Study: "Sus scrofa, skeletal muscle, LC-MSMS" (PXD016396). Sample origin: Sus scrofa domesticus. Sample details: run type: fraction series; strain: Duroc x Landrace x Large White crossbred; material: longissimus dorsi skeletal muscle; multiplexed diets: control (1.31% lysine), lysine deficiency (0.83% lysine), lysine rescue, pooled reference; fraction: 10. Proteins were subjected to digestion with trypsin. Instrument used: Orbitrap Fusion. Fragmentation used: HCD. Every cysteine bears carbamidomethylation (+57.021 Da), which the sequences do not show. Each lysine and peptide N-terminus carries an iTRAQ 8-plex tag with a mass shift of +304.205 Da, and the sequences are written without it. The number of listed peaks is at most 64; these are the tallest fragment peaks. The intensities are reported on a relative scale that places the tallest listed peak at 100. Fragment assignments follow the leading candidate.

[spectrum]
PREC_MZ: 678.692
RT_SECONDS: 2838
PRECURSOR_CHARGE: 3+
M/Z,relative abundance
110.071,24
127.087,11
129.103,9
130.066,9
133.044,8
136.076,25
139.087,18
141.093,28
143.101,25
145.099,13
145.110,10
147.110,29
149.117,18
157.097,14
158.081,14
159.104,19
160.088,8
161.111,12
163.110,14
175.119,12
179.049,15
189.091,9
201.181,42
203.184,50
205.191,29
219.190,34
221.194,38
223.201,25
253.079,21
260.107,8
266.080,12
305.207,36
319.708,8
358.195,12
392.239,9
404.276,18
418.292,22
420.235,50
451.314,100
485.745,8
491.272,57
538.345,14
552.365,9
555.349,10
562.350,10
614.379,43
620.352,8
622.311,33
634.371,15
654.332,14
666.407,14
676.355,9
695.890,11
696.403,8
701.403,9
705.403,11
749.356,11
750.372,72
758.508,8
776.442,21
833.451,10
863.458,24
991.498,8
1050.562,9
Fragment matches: y1 +K at 451.314 | y2 +Y at 614.379 | b1 +N[Deamidated] at 420.235 | b2 +A at 491.272 | b3 +M at 622.311 | b4 +Q at 750.372 | b5 +I at 863.458 | a1 at 392.239 | imm(Y) at 136.076 | tag ion at 305.207
Top candidate: N[Deamidated]AMQIQSDNLYK
Confidence: near certain, 99%
PTMs: deamidation on N1 | Theoretical neutral mass: 2033.0713 Da | Share of listed intensity explained: 34% | Backbone bonds with an ion: 7 of 11 | Measured neutral mass: 2033.054 Da | Residues the ladder does not order: Q6-L10